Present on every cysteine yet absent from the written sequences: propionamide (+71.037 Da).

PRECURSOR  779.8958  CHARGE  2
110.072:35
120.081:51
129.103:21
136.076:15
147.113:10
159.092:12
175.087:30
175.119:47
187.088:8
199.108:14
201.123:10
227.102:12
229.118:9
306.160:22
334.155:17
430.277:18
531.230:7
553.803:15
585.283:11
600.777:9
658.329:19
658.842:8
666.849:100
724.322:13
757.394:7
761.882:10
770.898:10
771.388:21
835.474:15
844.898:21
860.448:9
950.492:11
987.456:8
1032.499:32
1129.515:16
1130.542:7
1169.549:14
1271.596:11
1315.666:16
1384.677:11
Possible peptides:
* PEPERDYLEAAIR [0.99]
Chemical formula: C68H107N19O23; Theoretical neutral mass: 1557.7787 Da; Mass error: -1.1 ppm; Backbone bonds with an ion: 8 of 12; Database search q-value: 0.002; Source protein: ATP-dependent RNA helicase DHX15 (DHX15, O43143); Measured neutral mass: 1557.777 Da; Residues whose order the peaks leave open: P1-E2, P3-E4, Y7-E9
Peak annotations:
136.076	imm Y
175.119	y(1)
199.108	a(2)
227.102	b(2)
430.277	y(4)
553.803	y(9)²⁺
600.777	b(10)²⁺
658.329	y(11)-NH3²⁺
666.849	y(11)²⁺
724.322	b(6)
770.898	precursor-H2O²⁺
771.388	precursor-NH3²⁺
835.474	y(7)
950.492	y(8)
1129.515	b(9)
1271.596	b(11)
1315.666	y(11)-NH3
1384.677	b(12)

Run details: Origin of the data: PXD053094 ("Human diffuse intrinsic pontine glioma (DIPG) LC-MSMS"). Source species: Homo sapiens. Conditions of this sample: material: anti-Flag immunoprecipitate from whole-cell lysate; extract: Flag affinity pull-down, SDS-PAGE gel bands. Digest: trypsin. Precursors were fragmented using HCD; instrument: Q Exactive HF.